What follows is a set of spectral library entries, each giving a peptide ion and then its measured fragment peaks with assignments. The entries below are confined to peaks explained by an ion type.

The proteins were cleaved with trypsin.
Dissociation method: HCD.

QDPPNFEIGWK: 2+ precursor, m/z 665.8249
120.081	77	imm F
129.103	100	y(1)-H2O
130.087	35	y(1)-NH3
147.113	58	y(1)
159.092	55	imm W
216.096	17	a(2)
226.083	32	b(2)-H2O
227.067	14	b(2)-NH3
244.094	19	b(2)
390.216	16	y(3)
495.758	22	y(8)++
503.299	13	y(4)
544.284	75	y(9)++
585.266	20	PPNFE internal
657.320	11	precursor-NH3++
698.350	13	PPNFEI internal
779.407	15	y(6)
893.448	18	y(7)
990.502	47	y(8)
1087.554	45	y(9)
How sure: high, 99%

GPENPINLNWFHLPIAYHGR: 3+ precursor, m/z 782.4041
110.072	34	imm H
120.081	24	imm F
127.087	34	a(2)
136.076	12	imm Y
155.082	33	b(2)
159.092	11	imm W
175.119	9	y(1)
183.150	15	PI-CO internal
199.109	5	PE-CO internal
211.145	7	PI internal
226.083	4	EN-H2O internal
227.104	12	PE internal
228.135	6	IN internal
232.141	4	y(2)
244.094	4	EN internal
251.152	5	HL internal
256.130	5	a(3)
266.115	6	b(3)-H2O
284.125	18	b(3)
325.189	12	NPI internal
341.146	7	PEN internal
369.201	5	y(3)
381.142	6	b(4)-NH3
398.165	11	b(4)
532.270	6	y(4)
603.303	9	y(5)
699.364	5	y(6)-NH3
796.415	6	y(7)-NH3
812.428	7	y(13)++
813.439	100	y(7)
869.460	9	y(14)++
925.998	3	y(15)++
926.519	26	y(8)
931.476	4	b(9)-H2O
974.526	21	y(16)++
1063.581	26	y(9)
1210.658	15	y(10)
1396.733	7	y(11)
1510.776	6	y(12)
How sure: high, 99%